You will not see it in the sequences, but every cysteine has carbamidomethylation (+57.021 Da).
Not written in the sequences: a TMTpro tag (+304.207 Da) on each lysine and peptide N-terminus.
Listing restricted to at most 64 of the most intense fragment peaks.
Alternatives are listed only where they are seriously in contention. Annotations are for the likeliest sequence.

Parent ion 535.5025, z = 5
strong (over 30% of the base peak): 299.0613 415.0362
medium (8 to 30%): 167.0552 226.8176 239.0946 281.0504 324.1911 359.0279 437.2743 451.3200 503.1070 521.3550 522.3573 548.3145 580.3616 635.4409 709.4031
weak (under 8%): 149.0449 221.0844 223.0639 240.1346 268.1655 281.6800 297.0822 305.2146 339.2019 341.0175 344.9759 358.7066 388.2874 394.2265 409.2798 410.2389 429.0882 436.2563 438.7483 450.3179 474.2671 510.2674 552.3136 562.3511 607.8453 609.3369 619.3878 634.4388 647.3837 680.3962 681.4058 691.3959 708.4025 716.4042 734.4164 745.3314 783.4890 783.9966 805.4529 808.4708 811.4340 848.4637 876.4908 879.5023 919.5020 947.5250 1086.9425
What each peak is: y1 +K at 451.3200, y2 +E at 580.3616, y3 +E at 709.4031, y4 +V at 808.4708, y5 +A at 879.5023, b2 +WG at 548.3145, b3 +V at 647.3837, b4 +S at 734.4164, b5 +A at 805.4529, b6 +A at 876.4908, b7 +A at 947.5250, y2-H2O at 562.3511, y2-H2O++ at 281.6800, y3-H2O at 691.3959, b4-H2O at 716.4042, a3 at 619.3878, internal-AAP at 240.1346, internal-APV at 268.1655, internal-AAPV at 339.2019, internal-PVAAA at 410.2389, whole tag at 305.2146
Call: WGVSAAAPVAAAAAGPAAAVEEK
Estimated confidence: 99%
Modifications: only the fixed ones | Molecular formula: C108[13C]14H195N27[15N]4O35 | Monoisotopic mass: 2672.4783 Da | Precursor error: -0.8 ppm | Cleavages seen: 11 of 22 | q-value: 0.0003 | Protein: Large ribosomal subunit protein bL12 (rplL, Q6MJ06) | Position in protein: 31-53 | Organism: Bdellovibrio bacteriovorus | Precursor neutral mass: 2672.476 Da | Order not shown by the fragments: W1-G2, P8-A18

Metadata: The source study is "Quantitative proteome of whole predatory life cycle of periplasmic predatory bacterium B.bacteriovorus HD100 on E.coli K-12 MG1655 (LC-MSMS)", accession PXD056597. Species sampled: Bdellovibrio bacteriovorus HD100. Protein cleavage by trypsin. The experiment used Orbitrap Fusion Lumos as its mass spectrometer.